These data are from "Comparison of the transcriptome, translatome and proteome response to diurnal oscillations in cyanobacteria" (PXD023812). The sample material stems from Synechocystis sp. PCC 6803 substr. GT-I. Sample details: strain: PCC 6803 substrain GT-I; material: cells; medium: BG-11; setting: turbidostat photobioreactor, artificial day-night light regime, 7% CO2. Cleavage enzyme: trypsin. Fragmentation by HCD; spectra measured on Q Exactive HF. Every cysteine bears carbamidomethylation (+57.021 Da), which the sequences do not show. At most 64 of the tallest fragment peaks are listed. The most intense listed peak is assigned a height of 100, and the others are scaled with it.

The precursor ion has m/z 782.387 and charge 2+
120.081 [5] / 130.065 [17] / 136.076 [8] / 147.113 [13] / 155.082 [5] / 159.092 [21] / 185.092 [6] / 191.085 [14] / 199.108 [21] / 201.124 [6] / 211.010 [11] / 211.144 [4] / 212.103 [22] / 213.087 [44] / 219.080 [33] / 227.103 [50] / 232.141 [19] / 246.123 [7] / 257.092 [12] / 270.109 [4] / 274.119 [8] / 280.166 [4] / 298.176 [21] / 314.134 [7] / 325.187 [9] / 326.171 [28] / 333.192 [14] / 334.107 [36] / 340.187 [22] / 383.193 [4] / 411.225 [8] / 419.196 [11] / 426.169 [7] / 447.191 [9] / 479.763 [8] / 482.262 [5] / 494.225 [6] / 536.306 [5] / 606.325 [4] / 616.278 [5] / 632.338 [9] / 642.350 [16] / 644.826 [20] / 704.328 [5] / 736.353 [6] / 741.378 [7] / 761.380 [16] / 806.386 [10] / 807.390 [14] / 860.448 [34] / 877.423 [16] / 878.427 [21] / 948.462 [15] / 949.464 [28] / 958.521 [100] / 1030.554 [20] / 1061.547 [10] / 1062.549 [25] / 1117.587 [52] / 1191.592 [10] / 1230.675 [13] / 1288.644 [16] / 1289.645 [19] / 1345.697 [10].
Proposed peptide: M[Oxidation]ADISAVVETALN[Deamidated]GR
Estimated confidence: probable, 95%
Molecular formula: C64H110N18O25S | Calculated monoisotopic mass: 1562.7610 Da | Matched intensity: 28% | Backbone bonds with an ion: 8 of 14 | Protein: Cation or drug efflux system protein (slr0794, Q55935) | Protein's organism: Synechocystis sp. | Neutral mass: 1562.759 Da | Residues whose order the peaks leave open: M1-A2, A6-V7, T10-N13, G14-R15
Annotated peaks:
1117.587  y11
334.107  b3
860.448  y8
219.080  b2
1030.554  y10
232.141  y2
761.380  y7
191.085  a2
1230.675  y12
419.196  a4
1345.697  y13
632.338  y6
447.191  b4
704.328  b7
155.082  b2-CH4SO
383.193  b4-CH4SO
270.109  b3-CH4SO